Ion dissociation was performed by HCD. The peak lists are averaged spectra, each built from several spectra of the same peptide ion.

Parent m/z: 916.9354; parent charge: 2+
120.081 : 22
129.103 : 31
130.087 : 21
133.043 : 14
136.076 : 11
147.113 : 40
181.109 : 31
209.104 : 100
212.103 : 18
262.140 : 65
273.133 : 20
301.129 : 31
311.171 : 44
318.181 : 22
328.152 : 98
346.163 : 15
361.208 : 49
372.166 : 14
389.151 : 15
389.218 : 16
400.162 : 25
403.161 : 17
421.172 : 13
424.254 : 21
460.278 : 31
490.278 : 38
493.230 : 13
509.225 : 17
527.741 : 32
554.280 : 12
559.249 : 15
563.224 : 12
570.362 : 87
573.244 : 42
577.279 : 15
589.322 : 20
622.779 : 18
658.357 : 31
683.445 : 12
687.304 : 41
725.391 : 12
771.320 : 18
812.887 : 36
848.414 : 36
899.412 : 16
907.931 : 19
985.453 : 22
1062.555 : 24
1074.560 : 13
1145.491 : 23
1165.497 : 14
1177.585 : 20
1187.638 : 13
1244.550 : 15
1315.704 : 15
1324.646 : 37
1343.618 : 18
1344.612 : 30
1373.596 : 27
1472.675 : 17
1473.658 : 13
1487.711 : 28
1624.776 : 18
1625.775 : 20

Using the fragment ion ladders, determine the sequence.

Precursor record: m/z 916.9354 | charge 2+ | neutral mass 1831.856 Da.

y series, read from the C-terminus, beginning at water plus a proton (19.018):
y1 147.113: +128.095 = K
y2 262.140: +115.027 = D
y3 361.208: +99.068 = V
y4 460.278: +99.070 = V
y5 589.322: +129.044 = E
y7 848.414: +259.092 = a gap that fits C + R, or M + Q (order open)
y9 1062.555: +214.141 = a gap that fits L/I + T (order open)
y10 1177.585: +115.030 = D
y11 1324.646: +147.061 = F
y12 1487.711: +163.065 = Y
y13 1624.776: +137.065 = H
From the final y ion to the whole peptide (MH+): 208.09 = a gap that fits A + H (order open)

From a start of one proton (1.007), the b ions read from the N-terminal end:
b2 209.104: +208.097 = a gap that fits A + H (order open)
b3 346.163: +137.059 = H
b4 509.225: +163.062 = Y
b6 771.320: +262.095 = a gap that fits D + F, or M + M (order open)
b8 985.453: +214.133 = a gap that fits L/I + T (order open)
b ion 1145.491: +160.038 = a gap that fits C + G (order open)
b ion 1244.550: +99.059 = V
b ion 1373.596: +129.046 = E
b ion 1472.675: +99.079 = V
Taking water and the last b ion from MH+ leaves 342.18 = a gap that fits R + W (order open)

Result: <gap 208.097>HYFD<gap 214.133><gap 160.038>VEVVDK, incomplete where a mass is shown.

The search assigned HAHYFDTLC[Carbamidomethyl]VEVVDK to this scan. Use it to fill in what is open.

The gap of 208.097 is HA, calculated 208.096.
The gap of 214.133 is TL, calculated 214.132.
The gap of 160.038 is C[Carbamidomethyl], calculated 160.031.
The whole peptide comes to 1831.856 Da, against 1831.856 measured.

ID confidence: secure
Identified fragments: 209.104 = b2, 328.152 = b3-H2O, 262.140 = y2, 361.208 = y3, 573.244 = b9 2+, 687.304 = b11 2+, 147.113 = y1, 1324.646 = y11, 812.887 = y13 2+, 848.414 = y7, 460.278 = y4, 129.103 = y1-H2O, 181.109 = a2, 301.129 = int(HY), 1487.711 = y12, 1373.596 = b11, 1062.555 = y9, 1145.491 = b9, 120.081 = imm(F), 985.453 = b8, 130.087 = y1-NH3, 273.133 = int(HY-CO), 1625.775 = y13 13C, 1177.585 = y10, 589.322 = y5, 907.931 = parent-H2O 2+, 622.779 = b10 2+, 1624.776 = y13, 771.320 = b6, 509.225 = b4, 1472.675 = b12, 1244.550 = b10, 389.151 = int(C[Carbamidomethyl]VE), 346.163 = b3, 372.166 = int(AHY), 133.043 = imm(C(cam)), 493.230 = b8 2+, 1473.658 = b12 13C, 563.224 = int(HYFD), 136.076 = imm(Y)